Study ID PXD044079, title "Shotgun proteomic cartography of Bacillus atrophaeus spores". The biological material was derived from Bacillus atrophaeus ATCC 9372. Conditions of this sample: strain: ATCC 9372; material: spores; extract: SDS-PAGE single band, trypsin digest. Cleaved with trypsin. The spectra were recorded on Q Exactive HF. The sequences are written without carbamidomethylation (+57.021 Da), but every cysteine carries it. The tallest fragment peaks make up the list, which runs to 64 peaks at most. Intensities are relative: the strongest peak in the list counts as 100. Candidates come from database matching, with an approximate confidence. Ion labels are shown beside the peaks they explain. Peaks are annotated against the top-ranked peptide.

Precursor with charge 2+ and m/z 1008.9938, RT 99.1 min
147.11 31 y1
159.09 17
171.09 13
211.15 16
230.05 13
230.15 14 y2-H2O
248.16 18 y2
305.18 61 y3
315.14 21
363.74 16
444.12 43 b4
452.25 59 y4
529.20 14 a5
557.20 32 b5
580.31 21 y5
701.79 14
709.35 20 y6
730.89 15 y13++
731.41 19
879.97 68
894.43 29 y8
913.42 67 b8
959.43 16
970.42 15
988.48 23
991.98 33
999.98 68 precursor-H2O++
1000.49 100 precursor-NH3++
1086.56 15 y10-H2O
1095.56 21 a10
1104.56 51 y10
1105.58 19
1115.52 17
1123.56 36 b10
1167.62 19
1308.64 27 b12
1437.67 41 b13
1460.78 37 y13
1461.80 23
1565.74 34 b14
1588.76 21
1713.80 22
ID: CDAN[Ammonia-loss]ISLRPIGQEQFGTK (tentative, 60%)